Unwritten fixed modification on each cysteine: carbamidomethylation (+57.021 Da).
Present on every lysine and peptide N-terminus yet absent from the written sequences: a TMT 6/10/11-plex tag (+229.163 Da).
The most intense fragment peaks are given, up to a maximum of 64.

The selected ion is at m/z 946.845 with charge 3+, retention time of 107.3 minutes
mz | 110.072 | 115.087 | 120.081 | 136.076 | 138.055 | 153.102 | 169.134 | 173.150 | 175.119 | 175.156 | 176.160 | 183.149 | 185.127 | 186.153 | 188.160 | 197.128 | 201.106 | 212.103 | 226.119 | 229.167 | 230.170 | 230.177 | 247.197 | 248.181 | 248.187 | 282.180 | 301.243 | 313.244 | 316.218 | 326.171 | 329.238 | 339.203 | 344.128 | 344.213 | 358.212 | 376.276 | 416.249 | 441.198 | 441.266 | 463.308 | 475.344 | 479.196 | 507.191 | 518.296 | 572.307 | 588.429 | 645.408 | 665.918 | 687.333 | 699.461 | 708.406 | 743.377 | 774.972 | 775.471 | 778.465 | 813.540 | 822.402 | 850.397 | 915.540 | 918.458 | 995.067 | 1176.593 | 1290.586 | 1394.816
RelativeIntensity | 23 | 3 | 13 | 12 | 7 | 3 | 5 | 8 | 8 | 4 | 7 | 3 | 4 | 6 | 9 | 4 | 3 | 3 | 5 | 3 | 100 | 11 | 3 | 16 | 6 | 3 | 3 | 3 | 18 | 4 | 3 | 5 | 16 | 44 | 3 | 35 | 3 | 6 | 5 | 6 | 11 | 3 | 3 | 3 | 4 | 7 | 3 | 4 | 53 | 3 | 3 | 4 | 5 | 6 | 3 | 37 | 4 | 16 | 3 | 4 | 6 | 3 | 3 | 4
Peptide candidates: {"NPMDYPVEDAFCKPQLVK": 0.99}
PTMs: only the fixed ones; Monoisotopic mass: 2837.5064 Da; Explained intensity: 70%; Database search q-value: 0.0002; Protein: Retinoic acid-induced protein 3 (GPRC5A, Q8NFJ5); Residues: 273-290; Order taken from the database: P6-D9, A10-F11, C12-K13, P14-Q15
Fragment matches:
imm. F: 120.08
imm. Y: 136.08
internal-PV-CO: 169.13
internal-PV: 197.13
internal-PQ: 226.12
intact tag: 230.17
a1: 316.22
internal-PVE: 326.17
internal-PQL: 339.20
internal-PMD: 344.13
b1: 344.21
y1: 376.28
internal-PVED: 441.20
b2: 441.27
y2: 475.34
internal-PMDY: 507.19
internal-CK: 518.30
b3: 572.31
y3: 588.43
y7++: 665.92
b4: 687.33
y4-NH3: 699.46
y9++: 774.97
y9++ isotope: 775.47
y5: 813.54
a5: 822.40
b5: 850.40
y13++: 995.07
b9: 1290.59

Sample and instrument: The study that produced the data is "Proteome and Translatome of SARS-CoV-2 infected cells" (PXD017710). The sample comes from Homo sapiens. Conditions of this sample: run type: fraction series; material: cells; fraction: 6. Enzymatic digestion was performed using trypsin. Instrument: Q Exactive HF (fragmentation by HCD).